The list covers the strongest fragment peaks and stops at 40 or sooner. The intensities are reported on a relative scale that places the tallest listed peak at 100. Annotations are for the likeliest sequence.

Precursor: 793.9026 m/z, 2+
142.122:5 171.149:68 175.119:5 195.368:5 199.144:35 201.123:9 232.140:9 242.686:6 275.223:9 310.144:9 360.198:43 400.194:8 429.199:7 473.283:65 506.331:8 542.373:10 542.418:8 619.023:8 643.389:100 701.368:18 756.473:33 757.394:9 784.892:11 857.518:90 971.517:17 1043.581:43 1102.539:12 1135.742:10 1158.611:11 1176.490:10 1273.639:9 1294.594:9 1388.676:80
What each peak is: a2 (171.149), y1 (175.119), b2 (199.144), y2 (232.140), y4 (360.198), b4 (429.199), y5 (473.283), y7 (643.389), y8 (756.473), p-H2O 2+ (784.892), y9 (857.518), y11 (1043.581), y12 (1158.611), y13 (1273.639), y14 (1388.676)
Possible peptides: {"VVDDDGETIAVLGAGR": "99%"}
PTMs: none; Mass error: -2.6 ppm; Protein's organism: Mus musculus; Residues the ladder does not order: G6-E7, A10-V11, G13-A14

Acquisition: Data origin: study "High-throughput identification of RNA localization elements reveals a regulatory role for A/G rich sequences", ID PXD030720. The sample derives from Mus musculus. Recorded for this sample: material: RNA pull-down eluate from differentiated neuronal cell lysate; extract: desthiobiotinylated RNA affinity purification. The sample was digested using trypsin. Tandem mass spectra were obtained on Q Exactive HF. Where isotope peaks gave a fragment's charge, it was converted to its singly charged m/z.